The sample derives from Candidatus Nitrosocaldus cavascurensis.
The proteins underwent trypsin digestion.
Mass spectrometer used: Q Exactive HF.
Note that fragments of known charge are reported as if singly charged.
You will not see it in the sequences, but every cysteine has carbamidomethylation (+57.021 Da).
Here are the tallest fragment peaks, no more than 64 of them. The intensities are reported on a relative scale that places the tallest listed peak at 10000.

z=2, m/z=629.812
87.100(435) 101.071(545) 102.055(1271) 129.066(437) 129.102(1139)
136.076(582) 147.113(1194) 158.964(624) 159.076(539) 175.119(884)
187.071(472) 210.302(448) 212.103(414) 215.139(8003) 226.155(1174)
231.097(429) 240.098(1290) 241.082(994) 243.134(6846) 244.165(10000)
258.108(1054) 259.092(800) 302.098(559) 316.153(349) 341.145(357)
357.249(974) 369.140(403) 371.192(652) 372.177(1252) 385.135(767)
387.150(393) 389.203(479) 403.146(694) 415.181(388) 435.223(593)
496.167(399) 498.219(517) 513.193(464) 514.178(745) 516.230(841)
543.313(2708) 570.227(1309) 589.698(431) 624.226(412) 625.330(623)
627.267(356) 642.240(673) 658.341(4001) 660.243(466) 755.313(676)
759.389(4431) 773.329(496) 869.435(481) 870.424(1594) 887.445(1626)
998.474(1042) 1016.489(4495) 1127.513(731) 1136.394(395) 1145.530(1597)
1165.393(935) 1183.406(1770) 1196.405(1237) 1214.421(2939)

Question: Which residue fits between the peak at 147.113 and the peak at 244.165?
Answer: Here the gap is 97.052, a match for proline (P) with its residue mass of 97.053.

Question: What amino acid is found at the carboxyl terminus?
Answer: K, that is, lysine.

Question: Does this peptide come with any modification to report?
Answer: Yes, it carries deamidation on N6.

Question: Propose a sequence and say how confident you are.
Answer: {"IEEQTN(+0.98)GEIPK": "99%"}

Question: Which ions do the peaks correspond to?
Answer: y1 147.11, y2 244.17, y3 357.25, y5 543.31, y6 658.34, y7 759.39, y8 887.45, y9 1016.49, y10 1145.53, b2 243.13, b3 372.18, b7 773.33, y1-H2O 129.10, y2-H2O 226.16, y7-H2O++ 371.19, y8-H2O 869.44, y8-NH3 870.42, y8-H2O++ 435.22, y9-H2O 998.47, y10-H2O 1127.51, b7-H2O 755.31, a2 215.14, int GE-CO 159.08, int GE 187.07, int EE-CO 231.10, int EQ-H2O 240.10, int EE-H2O 241.08, int EQ 258.11, int EE 259.09, int N(+0.98)GE 302.10, int EEQ-H2O 369.14, int EEQ 387.15, int TN(+0.98)GE 403.15, int N(+0.98)GEI 415.18, immonium Q 101.07, immonium E 102.06

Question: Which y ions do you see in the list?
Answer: y1, y2, y3, y5, y6, y7, y8, y9 and y10.